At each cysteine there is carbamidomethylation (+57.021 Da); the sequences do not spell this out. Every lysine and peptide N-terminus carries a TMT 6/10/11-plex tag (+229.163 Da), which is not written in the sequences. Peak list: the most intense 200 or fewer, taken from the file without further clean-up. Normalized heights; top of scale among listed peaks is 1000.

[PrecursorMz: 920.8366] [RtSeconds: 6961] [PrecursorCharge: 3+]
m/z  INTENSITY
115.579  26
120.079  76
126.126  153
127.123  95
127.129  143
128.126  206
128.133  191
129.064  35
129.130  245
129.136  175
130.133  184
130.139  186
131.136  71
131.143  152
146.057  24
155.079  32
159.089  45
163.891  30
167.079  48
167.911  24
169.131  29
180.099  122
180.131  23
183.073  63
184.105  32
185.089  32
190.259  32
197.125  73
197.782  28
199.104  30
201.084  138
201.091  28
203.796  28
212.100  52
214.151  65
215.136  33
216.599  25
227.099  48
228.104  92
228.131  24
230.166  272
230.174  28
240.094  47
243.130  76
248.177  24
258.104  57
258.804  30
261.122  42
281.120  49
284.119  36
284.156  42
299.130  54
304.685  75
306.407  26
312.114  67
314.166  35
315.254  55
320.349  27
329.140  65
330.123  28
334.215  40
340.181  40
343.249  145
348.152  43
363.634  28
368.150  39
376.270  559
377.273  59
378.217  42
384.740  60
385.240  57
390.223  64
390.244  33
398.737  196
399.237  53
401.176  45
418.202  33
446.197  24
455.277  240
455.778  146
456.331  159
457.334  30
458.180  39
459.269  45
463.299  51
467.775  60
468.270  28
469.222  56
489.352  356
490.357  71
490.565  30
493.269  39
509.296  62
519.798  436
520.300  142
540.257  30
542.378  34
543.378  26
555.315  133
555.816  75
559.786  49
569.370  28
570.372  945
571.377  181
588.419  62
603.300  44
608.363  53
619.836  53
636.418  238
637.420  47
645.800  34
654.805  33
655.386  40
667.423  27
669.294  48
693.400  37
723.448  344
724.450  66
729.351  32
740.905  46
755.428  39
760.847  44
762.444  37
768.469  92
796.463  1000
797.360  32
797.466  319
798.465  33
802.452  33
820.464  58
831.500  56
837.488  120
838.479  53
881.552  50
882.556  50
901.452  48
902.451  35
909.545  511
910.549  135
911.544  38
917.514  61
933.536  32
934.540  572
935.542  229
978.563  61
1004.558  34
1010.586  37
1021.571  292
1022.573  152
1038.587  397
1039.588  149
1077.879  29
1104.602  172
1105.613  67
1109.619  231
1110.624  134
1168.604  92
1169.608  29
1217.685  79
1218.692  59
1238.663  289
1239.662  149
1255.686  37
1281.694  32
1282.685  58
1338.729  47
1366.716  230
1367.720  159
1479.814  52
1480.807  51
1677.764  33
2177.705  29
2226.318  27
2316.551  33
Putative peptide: LLNPEIEAEQILM(+15.99)SPNSFIK, 0.99
Modifications: oxidation on M13
Formula: C119[13C]8H208N26[15N]2O37S
Theoretical neutral mass: 2759.5185 Da
Bond coverage: 19 of 19
From protein: Nuclear pore membrane glycoprotein 210 (Nup210, Q9QY81)
Location: 1288-1307
Species: Mus musculus
Precursor neutral mass: 2759.488 Da
Fragment annotation: imm(F) (120.079); reporter (126.126); reporter (127.123); reporter (127.129); reporter (128.126); reporter (128.133); reporter (129.130); reporter (129.136); reporter (130.133); reporter (130.139); reporter (131.136); reporter (131.143); int. SP-H2O (167.079); int. EA-H2O (183.073); int. NP-CO (184.105); int. SP (185.089); int. PE-CO (199.104); int. EA (201.084); int. NP (212.100); int. EI-CO (215.136); int. PE (227.099); int. LN (228.131); cleaved tag (230.166); int. EQ-H2O (240.094); int. EI (243.130); int. EQ (258.104); int. LM(+15.99) (261.122); int. SPN-H2O (281.120); int. SPN (299.130); int. EAE-H2O (312.114); int. IEA (314.166); a1 (315.254); int. AEQ (329.140); int. EAE (330.123); int. PEI (340.181); b1 (343.249); int. LM(+15.99)S (348.152); y1 (376.270); y1 iso1 (377.273); int. PNSF (446.197); b2 (456.331); b2 iso1 (457.334); int. EAEQ (458.180); y6++ (467.775); int. PEIE (469.222); y2 (489.352); y2 iso1 (490.357); int. PEIEA (540.257); a3 (542.378); b3 (570.372); b3 iso1 (571.377); y3 (636.418); y3 iso1 (637.420); b4 (667.423); int. PEIEAE (669.294); y4 (723.448); y4 iso1 (724.450); a5 (768.469); b5 (796.463); b5 iso1 (797.466); b5 iso2 (798.465); y5-NH3 (820.464); y5 (837.488); a6 (881.552); a6 iso1 (882.556); b6 (909.545); b6 iso1 (910.549); b6 iso2 (911.544); y6-NH3 (917.514); y6 (934.540); y6 iso1 (935.542); a7 (1010.586); y7 (1021.571); y7 iso1 (1022.573); b7 (1038.587); b7 iso1 (1039.588); y8-CH4SO (1104.602); y8-CH4SO iso1 (1105.613); b8 (1109.619); b8 iso1 (1110.624); y8 (1168.604); y8 iso1 (1169.608); y9-CH4SO (1217.685); y9-CH4SO iso1 (1218.692); b9 (1238.663); b9 iso1 (1239.662); y9 (1281.694); a10 (1338.729); b10 (1366.716); b10 iso1 (1367.720); b11 (1479.814); b11 iso1 (1480.807)

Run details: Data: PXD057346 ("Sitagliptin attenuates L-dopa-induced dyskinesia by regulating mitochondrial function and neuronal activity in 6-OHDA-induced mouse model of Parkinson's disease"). Species of origin: Mus musculus. Experimental condition: run type: fraction series; material: striatum; mixed conditions: vehicle + L-dopa and sitagliptin + L-dopa; fraction: fraction 09. Proteins were digested with trypsin. Tandem mass spectra were obtained on Orbitrap Exploris 240 by means of HCD fragmentation.